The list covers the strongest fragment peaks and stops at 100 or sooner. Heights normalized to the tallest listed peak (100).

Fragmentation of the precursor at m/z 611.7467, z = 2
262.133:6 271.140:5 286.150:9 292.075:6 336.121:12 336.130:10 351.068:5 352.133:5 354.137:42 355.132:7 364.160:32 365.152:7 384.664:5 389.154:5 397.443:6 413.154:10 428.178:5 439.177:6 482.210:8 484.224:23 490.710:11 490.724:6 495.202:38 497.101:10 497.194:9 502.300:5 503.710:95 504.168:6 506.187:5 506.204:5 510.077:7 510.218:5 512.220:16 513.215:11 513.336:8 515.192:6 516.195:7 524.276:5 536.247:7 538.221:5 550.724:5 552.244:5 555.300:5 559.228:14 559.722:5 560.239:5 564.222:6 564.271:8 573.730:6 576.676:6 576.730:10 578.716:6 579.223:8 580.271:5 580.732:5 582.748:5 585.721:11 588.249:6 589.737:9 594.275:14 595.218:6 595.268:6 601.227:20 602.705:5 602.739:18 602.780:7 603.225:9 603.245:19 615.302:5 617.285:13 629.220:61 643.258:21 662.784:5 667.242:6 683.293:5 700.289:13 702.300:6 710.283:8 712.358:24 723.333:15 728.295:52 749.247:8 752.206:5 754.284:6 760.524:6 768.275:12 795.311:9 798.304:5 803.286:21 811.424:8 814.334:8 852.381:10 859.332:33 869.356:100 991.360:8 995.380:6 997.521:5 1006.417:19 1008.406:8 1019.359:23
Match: SEHGW[+31.9898]VMC[+57.0215]GK
Match confidence: 90%
Modifications: dioxidation on W5 and carbamidomethylation on C8
Elemental formula: C50H75N15O17S2
Theoretical neutral mass: 1221.4907 Da
Precursor error: -9.7 ppm
Matched intensity: 52%
Cleavages seen: 6 of 9
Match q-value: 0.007
Neutral mass: 1221.479 Da
Order not shown by the fragments: S1-E2, G4-W5, G9-K10
Ions assigned:
* 292.08 = internal MC[+57.0215]
* 336.13 = b3-H2O
* 354.14 = b3
* 364.16 = y3
* 413.15 = internal HGW[+31.9898]
* 495.20 = y4
* 503.71 = y8^2+
* 506.20 = internal GW[+31.9898]VM
* 512.22 = internal HGW[+31.9898]V
* 559.23 = y9-H2O^2+
* 559.72 = y9-NH3^2+
* 594.28 = y5
* 601.23 = a5
* 602.74 = precursor-H2O^2+
* 603.23 = precursor-NH3^2+
* 603.25 = precursor-H2O^2+ 13C
* 629.22 = b5
* 710.28 = b6-H2O
* 728.30 = b6
* 795.31 = y6-NH3
* 859.33 = b7
* 869.36 = y7
* 1006.42 = y8
* 1019.36 = b8

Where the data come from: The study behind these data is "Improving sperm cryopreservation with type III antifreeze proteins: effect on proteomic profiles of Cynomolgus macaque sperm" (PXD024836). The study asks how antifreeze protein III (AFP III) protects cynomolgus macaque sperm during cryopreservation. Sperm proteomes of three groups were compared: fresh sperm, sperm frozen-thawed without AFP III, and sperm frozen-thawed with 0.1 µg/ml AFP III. Sample details: organism: Macaca fascicularis; material: sperm. The protein sample was treated with trypsin for digestion. Tandem mass spectra were obtained on timsTOF Pro.